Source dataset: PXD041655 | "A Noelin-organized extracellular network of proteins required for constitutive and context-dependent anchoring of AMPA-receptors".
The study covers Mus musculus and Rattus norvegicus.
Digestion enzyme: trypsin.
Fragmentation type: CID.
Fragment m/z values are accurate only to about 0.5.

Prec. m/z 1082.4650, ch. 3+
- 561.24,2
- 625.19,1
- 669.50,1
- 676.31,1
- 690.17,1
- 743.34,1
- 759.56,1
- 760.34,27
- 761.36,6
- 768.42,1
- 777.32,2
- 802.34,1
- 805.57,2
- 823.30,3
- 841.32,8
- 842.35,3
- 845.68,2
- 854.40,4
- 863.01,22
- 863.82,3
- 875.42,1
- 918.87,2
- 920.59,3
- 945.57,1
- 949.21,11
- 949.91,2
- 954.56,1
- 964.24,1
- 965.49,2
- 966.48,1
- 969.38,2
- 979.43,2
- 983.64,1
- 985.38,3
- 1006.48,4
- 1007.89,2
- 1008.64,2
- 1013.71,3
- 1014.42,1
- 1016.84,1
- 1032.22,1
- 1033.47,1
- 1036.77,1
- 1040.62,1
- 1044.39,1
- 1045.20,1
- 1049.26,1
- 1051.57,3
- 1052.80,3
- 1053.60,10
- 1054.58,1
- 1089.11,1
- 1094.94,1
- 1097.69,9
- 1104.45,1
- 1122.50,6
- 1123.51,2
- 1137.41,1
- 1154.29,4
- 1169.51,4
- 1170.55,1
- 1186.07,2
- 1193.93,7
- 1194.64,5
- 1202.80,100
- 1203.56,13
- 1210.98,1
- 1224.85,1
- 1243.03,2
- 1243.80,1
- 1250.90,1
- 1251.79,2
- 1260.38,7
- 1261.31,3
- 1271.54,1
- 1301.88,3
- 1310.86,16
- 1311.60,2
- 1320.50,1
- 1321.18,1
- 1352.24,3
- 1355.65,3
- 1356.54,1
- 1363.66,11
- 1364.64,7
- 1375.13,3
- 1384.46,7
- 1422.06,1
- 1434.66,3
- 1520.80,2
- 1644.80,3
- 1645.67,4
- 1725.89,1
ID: FGSWM(ox)TDPLAPEGDNRVWYMDGYHNNR as its M+1 isotope, probability 0.60; else FGSWM(ox)TDPLAPEGDN(deam)RVWYMDGYHNNR, probability 0.25
What each peak is under the best match: 760.34 y6, 761.36 y6 13C, 823.30 b7-H2O, 841.32 b7, 842.35 b7 13C, 863.01 y13^2+, 920.59 y14^2+, 949.21 y15^2+, 1006.48 y8, 1051.57 b9, 1097.69 y18^2+, 1122.50 b10, 1123.51 b10 13C, 1154.29 y19^2+, 1169.51 y9, 1170.55 y9 13C, 1202.80 y20^2+, 1310.86 y22^2+, 1355.65 y10, 1356.54 y10 13C, 1375.13 y23-H2O^2+